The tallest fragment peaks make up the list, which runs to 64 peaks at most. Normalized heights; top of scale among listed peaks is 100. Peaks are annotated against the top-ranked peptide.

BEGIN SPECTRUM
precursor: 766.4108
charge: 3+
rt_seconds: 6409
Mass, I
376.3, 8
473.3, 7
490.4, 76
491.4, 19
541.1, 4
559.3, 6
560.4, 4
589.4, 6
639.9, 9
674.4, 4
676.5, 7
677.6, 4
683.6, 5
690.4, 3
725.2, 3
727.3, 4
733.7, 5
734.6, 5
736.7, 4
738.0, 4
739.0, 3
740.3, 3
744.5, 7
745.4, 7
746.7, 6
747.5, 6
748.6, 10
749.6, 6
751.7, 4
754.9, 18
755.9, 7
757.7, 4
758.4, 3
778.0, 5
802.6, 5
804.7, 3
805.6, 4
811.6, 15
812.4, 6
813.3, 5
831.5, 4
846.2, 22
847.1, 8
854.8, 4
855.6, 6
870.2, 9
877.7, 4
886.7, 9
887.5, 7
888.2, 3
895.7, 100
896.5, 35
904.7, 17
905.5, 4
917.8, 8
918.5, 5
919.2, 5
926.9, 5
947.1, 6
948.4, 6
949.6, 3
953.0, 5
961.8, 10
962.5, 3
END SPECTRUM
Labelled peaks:
  376.3 y1
  490.4 y2
  491.4 y2 M+1
  559.3 b6
  589.4 y3
  676.5 y4
  677.6 y4 M+1
  744.5 b8
  805.6 y5
  811.6 b16^2+
  831.5 b9
  846.2 b17-H2O^2+
  870.2 y14^2+
  895.7 b18-H2O^2+
  904.7 b18^2+
  961.8 b19^2+
Best candidate: SLSSAINASTGNYLLESVNK[TMT6plex]
Chance of being right: 99%
Mods: a TMT 6/10/11-plex tag on K20
Molecular formula: C96[13C]4H166N25[15N]O35
Calculated monoisotopic mass: 2296.2113 Da
Precursor mass error: -0.3 ppm
Cleavages seen: 8 of 19
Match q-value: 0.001
Source protein: Plasminogen activator inhibitor 2 (SERPINB2, P05120)
Residues: 109-128
Species: Homo sapiens
Neutral mass: 2296.211 Da
Stretches of unproven order: S1-I6, N7-A8, T10-L15

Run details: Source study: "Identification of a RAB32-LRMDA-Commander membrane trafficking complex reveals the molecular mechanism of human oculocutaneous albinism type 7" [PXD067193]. The sample is from Homo sapiens. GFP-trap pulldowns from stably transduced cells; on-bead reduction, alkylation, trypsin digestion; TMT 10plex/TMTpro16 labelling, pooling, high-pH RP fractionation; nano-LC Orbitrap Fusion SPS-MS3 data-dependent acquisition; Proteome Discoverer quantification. The sample: material: GFP-trap pulldown from cultured cells; treatment: GFP-trap pull-down; method: TMT 10plex, high-pH fractionated, SPS-MS3, Proteome Discoverer result file. Digestion: trypsin. Acquired with CID fragmentation. Fragments were measured at unit resolution, so match them within 0.5 m/z.